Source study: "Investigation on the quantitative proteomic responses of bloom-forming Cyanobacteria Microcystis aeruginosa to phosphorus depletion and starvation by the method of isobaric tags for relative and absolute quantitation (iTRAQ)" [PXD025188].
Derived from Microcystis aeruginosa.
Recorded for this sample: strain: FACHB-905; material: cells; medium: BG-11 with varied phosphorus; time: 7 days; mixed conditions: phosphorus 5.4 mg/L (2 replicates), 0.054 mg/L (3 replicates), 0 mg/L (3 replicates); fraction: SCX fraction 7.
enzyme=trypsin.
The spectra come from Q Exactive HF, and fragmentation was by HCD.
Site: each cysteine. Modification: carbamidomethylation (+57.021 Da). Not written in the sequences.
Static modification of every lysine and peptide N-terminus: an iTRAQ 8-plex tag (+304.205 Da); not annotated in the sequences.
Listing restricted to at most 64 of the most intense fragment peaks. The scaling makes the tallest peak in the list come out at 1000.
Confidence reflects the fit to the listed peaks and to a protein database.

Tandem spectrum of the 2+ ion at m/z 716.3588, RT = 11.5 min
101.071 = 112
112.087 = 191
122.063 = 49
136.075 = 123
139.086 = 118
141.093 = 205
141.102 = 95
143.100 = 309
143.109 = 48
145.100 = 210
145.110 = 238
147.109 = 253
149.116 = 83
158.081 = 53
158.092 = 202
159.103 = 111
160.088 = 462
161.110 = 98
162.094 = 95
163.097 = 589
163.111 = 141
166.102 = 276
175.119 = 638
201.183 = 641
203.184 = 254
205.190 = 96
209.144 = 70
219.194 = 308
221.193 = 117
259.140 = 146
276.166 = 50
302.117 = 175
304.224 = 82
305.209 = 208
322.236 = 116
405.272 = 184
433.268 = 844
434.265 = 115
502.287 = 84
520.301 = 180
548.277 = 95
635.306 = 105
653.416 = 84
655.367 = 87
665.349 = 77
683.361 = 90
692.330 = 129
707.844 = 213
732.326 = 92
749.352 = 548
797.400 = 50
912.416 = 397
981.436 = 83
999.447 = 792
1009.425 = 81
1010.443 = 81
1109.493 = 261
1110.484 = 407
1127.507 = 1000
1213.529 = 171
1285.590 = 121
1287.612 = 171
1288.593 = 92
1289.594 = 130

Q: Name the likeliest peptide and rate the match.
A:
  QSYGGSGSQTR (99%)

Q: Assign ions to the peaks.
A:
y1	175.119
y2	276.166
y5	548.277
y6	635.306
y7	692.330
y8	749.352
y9	912.416
y10	999.447
b1	433.268
b2	520.301
b3	683.361
b5	797.400
y1-NH3	158.092
y2-NH3	259.140
y8-NH3	732.326
y10-H2O	981.436
b2-H2O	502.287
b3-H2O	665.349
a1	405.272
a3	655.367
p-NH3++	707.844
imm. Q	101.071
imm. R-NH3	112.087
imm. Y	136.075

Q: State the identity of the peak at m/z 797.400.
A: m/z 797.400, ion b5, the first 5 residues (QSYGG), charge 1+.